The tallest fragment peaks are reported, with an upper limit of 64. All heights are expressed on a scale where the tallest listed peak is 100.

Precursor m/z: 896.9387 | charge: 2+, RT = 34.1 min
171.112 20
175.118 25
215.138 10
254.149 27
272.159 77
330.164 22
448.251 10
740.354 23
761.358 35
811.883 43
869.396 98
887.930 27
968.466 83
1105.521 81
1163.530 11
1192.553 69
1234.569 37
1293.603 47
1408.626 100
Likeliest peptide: GITIN(+0.98)TSHVEYETATR (firm)
PTMs: deamidation on N5 | Calculated mass: 1791.8639 Da | Precursor error: -0.6 ppm | Bonds covered: 11 of 15 | Measured neutral mass: 1791.863 Da | Order taken from the database: G1-I2, Y11-E12, T13-T15
Annotation:
171.112 20 b2
175.118 25 y1
215.138 10 int(IT)
254.149 27 b3-H2O
272.159 77 b3
330.164 22 int(TIN(+0.98))
448.251 10 y4
740.354 23 y6
761.358 35 y13 2+
811.883 43 y14 2+
869.396 98 y7
887.930 27 parent-H2O 2+
968.466 83 y8
1105.521 81 y9
1163.530 11 n/a
1192.553 69 y10
1234.569 37 n/a
1293.603 47 y11
1408.626 100 y12

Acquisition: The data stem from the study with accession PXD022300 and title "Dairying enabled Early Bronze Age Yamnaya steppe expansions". Recorded for this sample: organism: Homo sapiens; material: dental calculus (ancient). Enzyme: trypsin. Note that the instrument was Q Exactive HF.